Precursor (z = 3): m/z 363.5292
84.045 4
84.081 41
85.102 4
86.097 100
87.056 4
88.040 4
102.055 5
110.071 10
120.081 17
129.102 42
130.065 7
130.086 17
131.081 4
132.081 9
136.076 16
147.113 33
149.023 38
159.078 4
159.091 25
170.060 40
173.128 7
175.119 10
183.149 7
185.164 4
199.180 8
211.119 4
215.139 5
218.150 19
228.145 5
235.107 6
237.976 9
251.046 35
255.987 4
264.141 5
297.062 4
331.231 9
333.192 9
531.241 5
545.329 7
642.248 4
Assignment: WNDKDVLAK [99%]
Mods: none
Calculated monoisotopic mass: 1087.5662 Da
Matched intensity: 51%
Bond coverage: 4 of 8
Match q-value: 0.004
Measured neutral mass: 1087.566 Da
Peptide ends: one end was not made by the enzyme
Order not fixed by the main ion series: W1-K4, D5-V6
Explained peaks: 86.10 [Imm-L/I], 129.10 [y1-H2O], 84.08 [Imm-K-NH3], 147.11 [y1], 159.09 [Imm-W], 218.15 [y2], 130.09 [y1-NH3], 331.23 [y3], 545.33 [y5], 87.06 [Imm-N], 642.25 [b5-NH3], 88.04 [Imm-D]

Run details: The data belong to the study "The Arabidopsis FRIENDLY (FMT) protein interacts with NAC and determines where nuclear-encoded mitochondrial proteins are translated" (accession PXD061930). Organism: Arabidopsis thaliana. Conditions of this sample: material: seedlings; time: 8 days growth, 6 h biotin labelling; medium: liquid medium; extract: streptavidin-purified biotinylated proteins, on-bead trypsin digest. Enzyme used for proteolysis: trypsin. Spectra were acquired on Q Exactive Plus.